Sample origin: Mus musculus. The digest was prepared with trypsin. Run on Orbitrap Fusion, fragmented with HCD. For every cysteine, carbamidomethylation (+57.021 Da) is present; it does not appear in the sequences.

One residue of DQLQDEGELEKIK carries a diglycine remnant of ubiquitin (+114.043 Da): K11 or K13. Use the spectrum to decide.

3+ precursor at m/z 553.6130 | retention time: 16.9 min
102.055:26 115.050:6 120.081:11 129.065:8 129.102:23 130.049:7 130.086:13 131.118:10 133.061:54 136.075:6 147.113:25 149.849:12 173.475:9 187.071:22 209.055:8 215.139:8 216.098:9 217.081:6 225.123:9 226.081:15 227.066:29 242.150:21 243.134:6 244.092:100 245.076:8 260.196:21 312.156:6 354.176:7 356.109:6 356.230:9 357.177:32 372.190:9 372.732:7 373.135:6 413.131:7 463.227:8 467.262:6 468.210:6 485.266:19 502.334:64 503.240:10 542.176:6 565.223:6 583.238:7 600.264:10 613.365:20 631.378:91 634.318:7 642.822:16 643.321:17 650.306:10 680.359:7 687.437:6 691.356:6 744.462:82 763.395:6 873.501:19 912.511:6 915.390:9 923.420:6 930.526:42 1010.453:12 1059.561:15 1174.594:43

What is seen for y1 at 147.113 and y2 at 260.196 fits K11 and does not fit K13. Assigned site K11: DQLQDEGELEK(gg)IK.

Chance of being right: 95%
Fragment ions:
y1 147.113
y2 260.196
y3 502.334
y4 631.378
y5 744.462
y5++ 372.732
y6 873.501
y7 930.526
y8 1059.561
y9 1174.594
b2 244.092
b3 357.177
b5 600.264
y1-H2O 129.102
y1-NH3 130.086
y4-H2O 613.365
y7-H2O 912.511
y10-H2O++ 642.822
y10-NH3++ 643.321
y12-H2O++ 763.395
b2-H2O 226.081
b2-NH3 227.066
b4-NH3 468.210
b5-NH3 583.238
a2 216.098
int. EG 187.071
int. EL-CO 215.139
int. DE-CO 217.081
int. EL-H2O 225.123
int. QL 242.150
int. EL 243.134
int. DE 245.076
int. EK(gg)-H2O 354.176
int. K(gg)I 356.230
int. EK(gg) 372.190
int. QDE 373.135
imm. E 102.055